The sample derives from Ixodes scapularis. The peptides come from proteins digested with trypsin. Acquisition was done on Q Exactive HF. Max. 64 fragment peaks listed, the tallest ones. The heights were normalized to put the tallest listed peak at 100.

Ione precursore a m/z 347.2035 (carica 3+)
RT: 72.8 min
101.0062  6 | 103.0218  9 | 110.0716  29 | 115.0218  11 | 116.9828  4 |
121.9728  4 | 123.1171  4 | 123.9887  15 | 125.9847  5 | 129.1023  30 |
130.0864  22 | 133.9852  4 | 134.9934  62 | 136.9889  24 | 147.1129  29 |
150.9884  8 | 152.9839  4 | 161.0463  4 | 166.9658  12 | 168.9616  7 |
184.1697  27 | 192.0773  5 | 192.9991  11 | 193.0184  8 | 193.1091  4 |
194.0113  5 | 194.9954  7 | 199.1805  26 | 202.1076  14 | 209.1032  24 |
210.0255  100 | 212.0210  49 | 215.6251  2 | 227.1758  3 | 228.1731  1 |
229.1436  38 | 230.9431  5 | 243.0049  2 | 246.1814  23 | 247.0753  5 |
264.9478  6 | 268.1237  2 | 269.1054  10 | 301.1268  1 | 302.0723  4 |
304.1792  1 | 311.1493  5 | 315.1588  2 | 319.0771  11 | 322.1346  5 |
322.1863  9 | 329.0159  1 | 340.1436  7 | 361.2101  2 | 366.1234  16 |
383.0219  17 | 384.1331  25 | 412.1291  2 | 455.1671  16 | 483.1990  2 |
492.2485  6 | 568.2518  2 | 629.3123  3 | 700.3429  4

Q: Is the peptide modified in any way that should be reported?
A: The answer is no.

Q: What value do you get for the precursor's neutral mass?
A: The m/z less the proton mass (1.00728), all multiplied by 3, is 1038.589 Da.

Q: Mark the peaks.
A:
147.1129 → y1 +K
246.1814 → y2 +V
361.2101 → y3 +D
492.2485 → y4 +M
629.3123 → y5 +H
315.1588 → y5++
700.3429 → y6 +A
227.1758 → b2 +LL
129.1023 → y1-H2O
130.0864 → y1-NH3
228.1731 → y2-H2O
199.1805 → a2
110.0716 → imm. H

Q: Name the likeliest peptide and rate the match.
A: LLLAHMDVK
Estimated confidence: 0.99

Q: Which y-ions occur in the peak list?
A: y1, y2, y3, y4, y5 and y6.

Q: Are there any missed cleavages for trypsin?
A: None were missed.